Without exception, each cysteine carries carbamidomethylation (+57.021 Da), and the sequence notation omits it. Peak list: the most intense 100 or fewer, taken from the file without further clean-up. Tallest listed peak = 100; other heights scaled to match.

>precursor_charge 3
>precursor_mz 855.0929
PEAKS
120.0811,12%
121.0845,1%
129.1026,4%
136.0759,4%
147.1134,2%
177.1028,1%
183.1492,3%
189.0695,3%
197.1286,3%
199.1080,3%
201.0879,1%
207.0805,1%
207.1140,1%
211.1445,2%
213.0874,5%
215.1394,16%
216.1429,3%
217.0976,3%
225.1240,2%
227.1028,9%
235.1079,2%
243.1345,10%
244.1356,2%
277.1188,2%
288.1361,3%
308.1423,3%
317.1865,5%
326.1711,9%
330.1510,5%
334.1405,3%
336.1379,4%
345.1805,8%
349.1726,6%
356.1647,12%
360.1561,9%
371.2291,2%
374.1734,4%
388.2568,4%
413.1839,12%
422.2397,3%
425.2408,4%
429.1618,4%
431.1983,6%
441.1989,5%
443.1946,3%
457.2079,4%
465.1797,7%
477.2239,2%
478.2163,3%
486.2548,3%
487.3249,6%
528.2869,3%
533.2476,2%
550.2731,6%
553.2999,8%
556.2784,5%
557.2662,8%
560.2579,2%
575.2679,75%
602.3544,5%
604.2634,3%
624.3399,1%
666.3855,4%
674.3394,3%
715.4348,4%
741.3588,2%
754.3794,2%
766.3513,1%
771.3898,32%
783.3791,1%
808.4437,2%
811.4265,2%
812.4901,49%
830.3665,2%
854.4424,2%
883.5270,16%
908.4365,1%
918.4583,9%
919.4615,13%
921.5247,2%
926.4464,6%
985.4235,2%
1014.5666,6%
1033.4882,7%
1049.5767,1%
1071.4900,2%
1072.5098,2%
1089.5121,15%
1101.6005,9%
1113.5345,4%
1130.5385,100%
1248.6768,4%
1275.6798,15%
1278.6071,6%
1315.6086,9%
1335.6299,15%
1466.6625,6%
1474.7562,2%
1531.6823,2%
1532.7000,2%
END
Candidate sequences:
1. VKEEPLDDYPEFSMAPLDVQIK, probability 99%
Theoretical neutral mass: 2562.2564 Da | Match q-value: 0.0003 | Source protein: U1 small nuclear ribonucleoprotein 70 kDa (LOC113508865, A0A7E5X5P6) | Species: Trichoplusia ni | Precursor neutral mass: 2562.257 Da | Residues the ladder does not order: V1-E4, P5-D7, P10-E11, Q20-I21
Annotated peaks: 120.0811: imm(F), 121.0845: imm(F) isotope, 129.1026: y1-H2O+, 136.0759: imm(Y), 147.1134: y1+, 211.1445: b2-NH3+, 326.1711: int PLD, 371.2291: y3-NH3+, 374.1734: int PEF, 388.2568: y3+, 425.2408: int PLDV, 441.1989: int PLDD, 486.2548: b4+, 487.3249: y4+, 553.2999: int PLDVQ, 602.3544: y5+, 604.2634: int PLDDY, 666.3855: int PLDVQI, 715.4348: y6+, 766.3513: b13-H2O++, 811.4265: b7+, 812.4901: y7+, 883.5270: y8+, 908.4365: b8-H2O+, 926.4464: b8+, 1014.5666: y9+, 1089.5121: b9+, 1101.6005: y10+, 1248.6768: y11+, 1315.6086: b11+, 1474.7562: y13+

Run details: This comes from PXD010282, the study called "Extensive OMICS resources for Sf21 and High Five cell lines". Organisms in this study: Spodoptera frugiperda and Trichoplusia ni. Digest: trypsin. Note that fragments of known charge are reported as if singly charged.